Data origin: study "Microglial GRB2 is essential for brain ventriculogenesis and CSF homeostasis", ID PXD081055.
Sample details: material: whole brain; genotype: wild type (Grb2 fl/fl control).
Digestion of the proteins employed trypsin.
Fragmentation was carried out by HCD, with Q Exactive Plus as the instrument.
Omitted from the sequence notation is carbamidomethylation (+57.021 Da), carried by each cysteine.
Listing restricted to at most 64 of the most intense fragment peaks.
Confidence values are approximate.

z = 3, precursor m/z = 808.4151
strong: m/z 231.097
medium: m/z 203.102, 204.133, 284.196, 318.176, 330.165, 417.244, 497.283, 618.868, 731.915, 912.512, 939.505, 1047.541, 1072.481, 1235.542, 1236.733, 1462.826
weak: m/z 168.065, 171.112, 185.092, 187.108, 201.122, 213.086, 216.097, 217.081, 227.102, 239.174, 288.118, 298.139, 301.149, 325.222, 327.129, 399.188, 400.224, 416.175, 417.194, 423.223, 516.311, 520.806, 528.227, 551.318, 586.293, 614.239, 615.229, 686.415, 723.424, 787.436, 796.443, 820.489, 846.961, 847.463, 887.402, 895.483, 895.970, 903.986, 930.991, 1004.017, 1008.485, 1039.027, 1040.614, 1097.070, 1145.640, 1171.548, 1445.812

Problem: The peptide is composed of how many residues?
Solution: It has 23 residues.

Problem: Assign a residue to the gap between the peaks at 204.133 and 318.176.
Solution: Peak-to-peak difference 114.043; matches asparagine (N), residue mass 114.043.

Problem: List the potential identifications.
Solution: {"TEVSEANTEPEPVKPEGLVVNGK": 0.99}

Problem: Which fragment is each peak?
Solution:
- 231.097: b2
- 203.102: a2
- 912.512: y9
- 1462.826: y14
- 731.915: y14(2+)
- 318.176: y3
- 1047.541: y20(2+)
- 1236.733: y12
- 939.505: y18(2+)
- 618.868: y12(2+)
- 417.244: y4
- 330.165: b3
- 204.133: y2
- 903.986: y17(2+)
- 227.102: internal EP
- 1040.614: y10
- 325.222: internal PVK
- 1097.070: y21(2+)
- 895.483: y9-17
- 847.463: y16(2+) isotope
- 217.081: internal SE
- 787.436: y15-18(2+)
- 846.961: y16(2+)
- 1039.027: y20-17(2+)
- 187.108: y2-17
- 686.415: y7
- 551.318: internal PEPVK
- 423.223: internal PEPV
- 301.149: y3-17
- 796.443: y15(2+)
- 288.118: internal SEA
- 516.311: y5
- 213.086: b2-18
- 216.097: internal NT
- 930.991: y18-17(2+)
- 528.227: b5-18
- 399.188: b4-18
- 1445.812: y14-17
- 520.806: y10(2+)
- 400.224: y4-17
- 417.194: b4
- 416.175: internal EANT
Probably mixed in: VALVYGQM[Oxidation]NEPPGAR (2+, m/z 809.41): b2 171.112, b3 284.196, y5 497.283, y8 887.402, y10 1072.481, y11 1235.542